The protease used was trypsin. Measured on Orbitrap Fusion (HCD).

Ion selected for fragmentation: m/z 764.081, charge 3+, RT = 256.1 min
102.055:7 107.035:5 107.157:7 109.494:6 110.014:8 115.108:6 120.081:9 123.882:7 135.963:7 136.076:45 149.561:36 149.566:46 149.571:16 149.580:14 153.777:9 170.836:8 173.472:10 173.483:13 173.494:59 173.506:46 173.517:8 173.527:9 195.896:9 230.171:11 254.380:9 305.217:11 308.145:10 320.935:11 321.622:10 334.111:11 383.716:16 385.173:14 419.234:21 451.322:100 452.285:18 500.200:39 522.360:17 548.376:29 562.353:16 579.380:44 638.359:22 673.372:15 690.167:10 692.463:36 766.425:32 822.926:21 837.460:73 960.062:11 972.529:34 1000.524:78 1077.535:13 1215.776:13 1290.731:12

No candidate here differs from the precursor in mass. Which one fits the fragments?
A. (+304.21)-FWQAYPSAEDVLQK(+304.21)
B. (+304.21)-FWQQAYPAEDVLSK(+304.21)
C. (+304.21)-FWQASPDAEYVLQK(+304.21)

Option: A; peptide: (+304.21)-FWQAYPSAEDVLQK(+304.21).

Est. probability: 99%
Peak annotations: 102.055 [imm E], 120.081 [imm F], 136.076 [imm Y], 305.217 [tag ion], 385.173 [PSAE internal], 451.322 [y1], 452.285 [b1], 500.200 [PSAED internal], 562.353 [y2-NH3], 579.380 [y2], 638.359 [b2], 692.463 [y3], 766.425 [b3], 837.460 [b4], 972.529 [a5], 1000.524 [b5], 1290.731 [y9]